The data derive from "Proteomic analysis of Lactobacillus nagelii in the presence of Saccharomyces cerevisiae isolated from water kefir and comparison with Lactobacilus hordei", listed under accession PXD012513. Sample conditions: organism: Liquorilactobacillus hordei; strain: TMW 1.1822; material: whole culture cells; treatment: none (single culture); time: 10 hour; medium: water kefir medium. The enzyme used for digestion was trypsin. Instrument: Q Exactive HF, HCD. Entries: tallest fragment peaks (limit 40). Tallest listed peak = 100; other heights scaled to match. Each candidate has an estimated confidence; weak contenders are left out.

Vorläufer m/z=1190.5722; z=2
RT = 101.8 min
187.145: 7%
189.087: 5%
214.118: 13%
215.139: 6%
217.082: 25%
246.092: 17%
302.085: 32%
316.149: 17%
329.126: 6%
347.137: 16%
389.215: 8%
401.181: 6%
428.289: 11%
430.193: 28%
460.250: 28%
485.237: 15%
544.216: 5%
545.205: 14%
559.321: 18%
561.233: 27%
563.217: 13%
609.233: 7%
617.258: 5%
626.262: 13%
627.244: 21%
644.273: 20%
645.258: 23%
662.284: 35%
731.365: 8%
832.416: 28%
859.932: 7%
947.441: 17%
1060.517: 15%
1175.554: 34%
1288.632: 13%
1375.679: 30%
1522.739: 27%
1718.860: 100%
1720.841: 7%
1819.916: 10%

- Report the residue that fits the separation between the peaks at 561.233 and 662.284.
  Here the gap is 101.051, a match for threonine (T) with its residue mass of 101.048.

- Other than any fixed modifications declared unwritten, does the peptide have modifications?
  No reportable modification.

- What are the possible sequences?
  SEVNMTPVFSIDLDTGDVANQK 0.99

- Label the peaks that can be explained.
  - 389.215: y3
- 460.250: y4
- 559.321: y5
- 731.365: y7
- 832.416: y8
- 947.441: y9
- 1060.517: y10
- 1175.554: y11
- 1288.632: y12
- 1375.679: y13
- 1522.739: y14
- 1718.860: y16
- 859.932: y16²⁺
- 1819.916: y17
- 217.082: b2
- 316.149: b3
- 430.193: b4
- 561.233: b5
- 662.284: b6
- 544.216: b5-NH3
- 644.273: b6-H2O
- 645.258: b6-NH3
- 189.087: a2
- 214.118: int VN
- 246.092: int NM
- 329.126: int NMT-H2O
- 347.137: int NMT

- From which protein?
  Aminopeptidase (BSQ49_02740, A0A3S6QNL7, Liquorilactobacillus hordei), residues 44 to 65.

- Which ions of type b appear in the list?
  b2, b3, b4, b5 and b6.

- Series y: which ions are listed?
  y3, y4, y5, y7, y8, y9, y10, y11, y12, y13, y14, y16 and y17.